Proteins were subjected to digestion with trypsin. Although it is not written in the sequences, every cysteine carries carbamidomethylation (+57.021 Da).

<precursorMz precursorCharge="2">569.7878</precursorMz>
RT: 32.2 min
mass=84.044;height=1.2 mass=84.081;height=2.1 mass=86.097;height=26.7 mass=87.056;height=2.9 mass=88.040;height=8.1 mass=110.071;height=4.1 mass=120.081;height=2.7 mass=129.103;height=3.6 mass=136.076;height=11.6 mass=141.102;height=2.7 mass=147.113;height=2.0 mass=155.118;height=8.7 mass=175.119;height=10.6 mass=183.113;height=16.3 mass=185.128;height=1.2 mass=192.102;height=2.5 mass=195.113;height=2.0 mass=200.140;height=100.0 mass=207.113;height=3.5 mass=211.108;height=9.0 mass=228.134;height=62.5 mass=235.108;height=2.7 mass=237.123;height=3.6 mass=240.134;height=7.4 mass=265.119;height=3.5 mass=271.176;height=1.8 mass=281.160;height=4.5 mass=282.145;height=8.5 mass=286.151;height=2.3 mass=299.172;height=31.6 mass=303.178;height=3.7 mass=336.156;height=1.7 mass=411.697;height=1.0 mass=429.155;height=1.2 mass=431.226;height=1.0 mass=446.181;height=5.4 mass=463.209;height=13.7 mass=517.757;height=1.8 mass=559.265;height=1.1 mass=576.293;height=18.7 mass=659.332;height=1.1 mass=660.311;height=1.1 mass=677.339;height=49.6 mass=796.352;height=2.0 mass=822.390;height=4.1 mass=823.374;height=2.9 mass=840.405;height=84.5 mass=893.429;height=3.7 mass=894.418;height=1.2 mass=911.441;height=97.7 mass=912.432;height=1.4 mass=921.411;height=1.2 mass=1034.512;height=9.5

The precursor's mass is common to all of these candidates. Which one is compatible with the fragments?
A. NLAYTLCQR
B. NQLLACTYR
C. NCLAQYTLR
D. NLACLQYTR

Answer: A, NLAYTLCQR.

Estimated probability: 0.99
Ion assignments:
- 175.119: y1 +R
- 303.178: y2 +Q
- 463.209: y3 +C
- 576.293: y4 +L
- 677.339: y5 +T
- 840.405: y6 +Y
- 911.441: y7 +A
- 228.134: b2 +NL
- 299.172: b3 +A
- 286.151: y2-NH3
- 446.181: y3-NH3
- 559.265: y4-NH3
- 660.311: y5-NH3
- 822.390: y6-H2O
- 823.374: y6-NH3
- 411.697: y6-H2O++
- 893.429: y7-H2O
- 894.418: y7-NH3
- 211.108: b2-NH3
- 281.160: b3-H2O
- 282.145: b3-NH3
- 87.056: a1
- 200.140: a2
- 271.176: a3
- 185.128: LA internal
- 207.113: AY-CO internal
- 235.108: AY internal
- 237.123: YT-CO internal
- 265.119: YT internal
- 336.156: AYT internal
- 84.044: immonium Q-NH3
- 86.097: immonium L/I
- 136.076: immonium Y